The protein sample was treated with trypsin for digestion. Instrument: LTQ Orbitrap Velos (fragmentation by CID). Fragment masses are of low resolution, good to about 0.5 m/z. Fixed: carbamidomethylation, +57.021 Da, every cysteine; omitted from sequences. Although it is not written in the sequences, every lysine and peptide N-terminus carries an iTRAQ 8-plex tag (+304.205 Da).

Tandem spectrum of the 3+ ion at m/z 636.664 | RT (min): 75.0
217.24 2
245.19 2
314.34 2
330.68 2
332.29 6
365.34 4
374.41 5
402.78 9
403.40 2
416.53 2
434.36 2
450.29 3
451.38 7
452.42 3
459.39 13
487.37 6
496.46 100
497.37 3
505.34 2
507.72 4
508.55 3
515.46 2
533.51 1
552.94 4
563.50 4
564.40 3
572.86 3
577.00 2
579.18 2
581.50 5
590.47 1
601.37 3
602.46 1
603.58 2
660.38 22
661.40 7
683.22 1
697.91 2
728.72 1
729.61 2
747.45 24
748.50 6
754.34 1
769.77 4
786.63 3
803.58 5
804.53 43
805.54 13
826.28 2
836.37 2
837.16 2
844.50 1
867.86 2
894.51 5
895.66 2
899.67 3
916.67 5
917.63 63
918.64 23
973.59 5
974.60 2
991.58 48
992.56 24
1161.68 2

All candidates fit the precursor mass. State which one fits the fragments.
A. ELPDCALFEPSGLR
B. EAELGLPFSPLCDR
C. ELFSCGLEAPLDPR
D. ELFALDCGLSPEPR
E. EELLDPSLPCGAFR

It's B: EAELGLPFSPLCDR.

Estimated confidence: almost certain, 99%
Fragment annotation: 402.78 -> b5^2, 434.36 -> b1, 450.29 -> y3, 459.39 -> b6^2, 496.46 -> y8^2, 505.34 -> b2, 552.94 -> y9^2, 660.38 -> y5, 661.40 -> y5 isotope, 747.45 -> y6, 748.50 -> y6 isotope, 804.53 -> b5, 805.54 -> b5 isotope, 894.51 -> y7, 895.66 -> y7 isotope, 899.67 -> b6-H2O, 917.63 -> b6, 918.64 -> b6 isotope, 973.59 -> y8-H2O, 974.60 -> y8-H2O isotope, 991.58 -> y8, 992.56 -> y8 isotope